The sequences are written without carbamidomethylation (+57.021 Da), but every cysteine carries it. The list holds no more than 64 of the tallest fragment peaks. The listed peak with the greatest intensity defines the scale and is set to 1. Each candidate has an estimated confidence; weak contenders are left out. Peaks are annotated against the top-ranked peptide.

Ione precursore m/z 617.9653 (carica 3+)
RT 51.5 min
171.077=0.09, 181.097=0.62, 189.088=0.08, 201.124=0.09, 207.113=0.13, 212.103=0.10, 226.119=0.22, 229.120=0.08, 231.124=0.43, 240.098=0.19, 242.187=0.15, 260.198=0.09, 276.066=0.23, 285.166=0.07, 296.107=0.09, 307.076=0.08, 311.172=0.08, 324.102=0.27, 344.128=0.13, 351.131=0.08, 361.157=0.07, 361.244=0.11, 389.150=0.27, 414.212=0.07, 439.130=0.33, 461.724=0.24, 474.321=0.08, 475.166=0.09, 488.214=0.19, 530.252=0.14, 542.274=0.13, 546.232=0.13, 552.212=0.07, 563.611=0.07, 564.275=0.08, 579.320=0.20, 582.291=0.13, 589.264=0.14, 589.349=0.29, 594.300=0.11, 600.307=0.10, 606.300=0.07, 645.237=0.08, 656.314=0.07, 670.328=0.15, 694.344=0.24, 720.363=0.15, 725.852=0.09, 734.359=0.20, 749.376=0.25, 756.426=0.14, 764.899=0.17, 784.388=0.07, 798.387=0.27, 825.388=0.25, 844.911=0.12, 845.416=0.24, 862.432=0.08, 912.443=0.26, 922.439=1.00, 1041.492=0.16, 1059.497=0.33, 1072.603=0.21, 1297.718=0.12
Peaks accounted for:
mz,ion
260.198,y2
361.244,y3
579.320,y5
694.344,y6
825.388,y7
922.439,y8
461.724,y8^2
1059.497,y9
530.252,y9^2
594.300,y10^2
764.899,y13^2
844.911,y14^2
563.611,y14^3
324.102,b2
439.130,b3
552.212,b4
242.187,y2-H2O
1041.492,y9-H2O
912.443,b7-H2O
296.107,a2
344.128,int(PMD)
389.150,int(CDI)
475.166,int(PMDM)
845.416,y14^2 M+1
Assignment: YCDIIKHPMDMSTIK
Conf.: very high
Mods: only the fixed ones
Precursor error: +0.6 ppm
Protein's organism: Homo sapiens
Peptide ends: one end was not made by the enzyme

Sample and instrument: This one is from Homo sapiens. Sample details: strain: HEK293T; material: Myc-BRD4 immunoprecipitate gel band; genotype: overexpression of Myc-BRD4. Digestion: trypsin. Acquisition: HCD on Orbitrap Fusion Lumos.